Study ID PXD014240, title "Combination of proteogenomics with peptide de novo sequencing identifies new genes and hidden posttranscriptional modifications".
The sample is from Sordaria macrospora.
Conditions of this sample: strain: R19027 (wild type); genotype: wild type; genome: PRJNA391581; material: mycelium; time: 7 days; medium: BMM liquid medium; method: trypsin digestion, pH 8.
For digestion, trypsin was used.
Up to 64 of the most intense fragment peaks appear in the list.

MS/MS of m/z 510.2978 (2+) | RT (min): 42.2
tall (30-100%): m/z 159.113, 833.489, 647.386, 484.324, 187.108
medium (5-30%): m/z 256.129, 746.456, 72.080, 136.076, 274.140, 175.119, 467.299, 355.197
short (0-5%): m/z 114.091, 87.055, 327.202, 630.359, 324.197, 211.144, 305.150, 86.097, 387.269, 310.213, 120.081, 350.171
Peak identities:
mz,ion
175.119,y(1)
387.269,y(3)
484.324,y(4)
647.386,y(5)
324.197,y(5)++
746.456,y(6)
833.489,y(7)
187.108,b(2)
274.140,b(3)
467.299,y(4)-NH3
630.359,y(5)-NH3
256.129,b(3)-H2O
355.197,b(4)-H2O
159.113,a(2)
211.144,int PI
310.213,int PIV
350.171,int SVY
72.080,imm V
86.097,imm L/I
136.076,imm Y
Possible sequences:
  SVSVYPIVR (99%)
Molecular formula: C47H78N12O13
Share of listed intensity explained: 96%
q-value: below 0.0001
From protein: Protein HGH1 homolog (SMACR_00897, A0A8S8ZRK9)
Protein positions: 299-307
Species: Sordaria macrospora
Observed mass: 1018.581 Da
Residues whose order the peaks leave open: S1-V2, I7-V8